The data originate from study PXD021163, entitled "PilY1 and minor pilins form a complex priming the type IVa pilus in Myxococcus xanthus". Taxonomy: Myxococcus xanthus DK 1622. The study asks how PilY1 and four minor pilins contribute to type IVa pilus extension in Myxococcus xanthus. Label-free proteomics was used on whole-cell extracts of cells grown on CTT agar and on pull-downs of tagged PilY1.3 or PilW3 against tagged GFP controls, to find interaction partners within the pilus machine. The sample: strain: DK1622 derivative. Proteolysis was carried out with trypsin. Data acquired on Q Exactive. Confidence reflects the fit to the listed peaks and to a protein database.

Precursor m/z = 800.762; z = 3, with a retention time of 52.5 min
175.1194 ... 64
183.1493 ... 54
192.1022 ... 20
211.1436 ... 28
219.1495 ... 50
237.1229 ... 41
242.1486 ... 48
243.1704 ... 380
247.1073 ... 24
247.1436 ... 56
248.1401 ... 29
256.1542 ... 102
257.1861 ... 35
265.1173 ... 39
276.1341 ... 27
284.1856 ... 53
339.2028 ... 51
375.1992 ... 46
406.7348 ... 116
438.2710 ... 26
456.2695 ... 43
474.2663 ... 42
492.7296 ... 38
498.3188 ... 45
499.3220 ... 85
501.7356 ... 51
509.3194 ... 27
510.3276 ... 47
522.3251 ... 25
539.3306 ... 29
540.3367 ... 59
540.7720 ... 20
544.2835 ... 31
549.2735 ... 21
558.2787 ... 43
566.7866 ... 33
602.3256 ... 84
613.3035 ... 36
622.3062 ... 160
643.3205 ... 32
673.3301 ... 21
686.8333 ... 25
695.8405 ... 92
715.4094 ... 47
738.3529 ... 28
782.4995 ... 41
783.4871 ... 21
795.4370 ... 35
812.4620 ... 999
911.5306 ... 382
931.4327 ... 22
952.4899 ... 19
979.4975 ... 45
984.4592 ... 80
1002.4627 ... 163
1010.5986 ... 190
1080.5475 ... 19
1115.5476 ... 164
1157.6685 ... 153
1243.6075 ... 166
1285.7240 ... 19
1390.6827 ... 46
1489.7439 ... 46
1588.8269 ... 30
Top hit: YTAAVHGGSSALQFVVPIQVAER (99%)
Formula: C108H170N30O32; Calculated mass: 2399.2597 Da; Bonds covered: 14 of 22; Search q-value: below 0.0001; Organism: Myxococcus xanthus; Order not fixed by the main ion series: Y1-T2, A3-H6, G7-S10, A21-E22
Labelled peaks:
m/z 175.1194: y1
m/z 183.1493: int PI-CO
m/z 211.1436: int PI
m/z 219.1495: int FV-CO
m/z 237.1229: a2
m/z 242.1486: int LQ
m/z 247.1073: b2-H2O
m/z 247.1436: int FV
m/z 248.1401: int QF-CO
m/z 265.1173: b2
m/z 276.1341: int QF
m/z 339.2028: int PIQ
m/z 375.1992: y3
m/z 406.7348: y7++
m/z 438.2710: int VPIQ
m/z 456.2695: y8++
m/z 474.2663: y4
m/z 492.7296: b11-H2O++
m/z 501.7356: b11++
m/z 549.2735: b12-H2O++
m/z 558.2787: b12++
m/z 602.3256: y5
m/z 613.3035: b13-H2O++
m/z 622.3062: b13++
m/z 643.3205: b6
m/z 686.8333: b14-H2O++
m/z 695.8405: b14++
m/z 715.4094: y6
m/z 795.4370: y7-NH3
m/z 812.4620: y7
m/z 911.5306: y8
m/z 931.4327: b10
m/z 984.4592: b11-H2O
m/z 1002.4627: b11
m/z 1010.5986: y9
m/z 1115.5476: b12
m/z 1157.6685: y10
m/z 1243.6075: b13
m/z 1285.7240: y11
m/z 1390.6827: b14
m/z 1489.7439: b15